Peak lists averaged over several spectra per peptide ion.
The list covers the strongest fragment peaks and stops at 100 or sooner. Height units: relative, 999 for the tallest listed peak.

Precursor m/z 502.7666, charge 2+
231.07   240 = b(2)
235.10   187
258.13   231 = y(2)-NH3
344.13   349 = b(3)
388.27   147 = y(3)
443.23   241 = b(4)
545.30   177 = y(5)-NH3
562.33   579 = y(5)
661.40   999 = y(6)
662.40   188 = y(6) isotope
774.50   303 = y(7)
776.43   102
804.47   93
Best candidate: DDIVSSLQK (prob. 99%)
Mods: none | Molecular formula: C42H73N11O17 | Monoisotopic mass: 1003.5186 Da | Bond coverage: 4 of 8 | Species: Rattus norvegicus | Stretches of unproven order: L7-K9

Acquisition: The sample comes from Rattus norvegicus. Ion dissociation was performed by CID. Fragment m/z values are accurate only to about 0.5.